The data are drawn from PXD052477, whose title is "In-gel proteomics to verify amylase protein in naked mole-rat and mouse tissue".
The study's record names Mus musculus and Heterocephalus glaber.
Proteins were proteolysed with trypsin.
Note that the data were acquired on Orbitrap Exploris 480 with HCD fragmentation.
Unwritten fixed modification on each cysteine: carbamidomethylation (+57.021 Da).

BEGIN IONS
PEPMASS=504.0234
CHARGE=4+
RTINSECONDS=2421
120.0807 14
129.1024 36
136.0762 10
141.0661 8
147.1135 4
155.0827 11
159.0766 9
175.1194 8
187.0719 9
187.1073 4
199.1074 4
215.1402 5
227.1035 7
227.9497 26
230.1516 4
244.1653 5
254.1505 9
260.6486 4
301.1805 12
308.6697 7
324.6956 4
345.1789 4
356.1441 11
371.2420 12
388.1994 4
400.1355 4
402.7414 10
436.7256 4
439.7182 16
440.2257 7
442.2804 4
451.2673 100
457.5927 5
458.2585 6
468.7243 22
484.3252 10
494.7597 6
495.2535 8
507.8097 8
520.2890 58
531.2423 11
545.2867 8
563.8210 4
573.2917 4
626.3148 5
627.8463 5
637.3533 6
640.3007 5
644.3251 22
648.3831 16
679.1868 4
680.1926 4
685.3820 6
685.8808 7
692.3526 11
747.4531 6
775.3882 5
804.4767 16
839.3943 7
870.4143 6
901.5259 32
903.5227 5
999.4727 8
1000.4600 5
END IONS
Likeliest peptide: ADTKDLPEELPGVKPFTR
Certainty: near certain, 99%
Other possibilities: none found
Modified residues: none; Molecular formula: C90H145N23O29; Mass error: +3.3 ppm; Intensity explained: 62%; Cleavages seen: 11 of 17; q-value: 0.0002; Order not shown by the fragments: A1-D2, T3-D5, P7-E8, P15-T17
Fragment matches: 120.08 immonium F, 155.08 internal-PG, 159.08 a2, 175.12 y1, 187.07 b2, 199.11 internal-PE-CO, 227.10 internal-PE, 230.15 internal-TK, 254.15 internal-PGV, 260.65 y4++, 301.18 y8+++, 324.70 y5++, 345.18 internal-DTK, 356.14 internal-PEE, 402.74 y7++, 451.27 y8++, 458.26 internal-TKDL, 507.81 y9++, 520.29 y4, 531.24 b5, 563.82 y10-NH3++, 626.31 b6-H2O, 627.85 y11-H2O++, 644.33 b6, 648.38 y5, 685.38 y12++, 685.88 y12++ iso1, 747.45 y6, 804.48 y7, 870.41 b8, 901.53 y8, 999.47 b9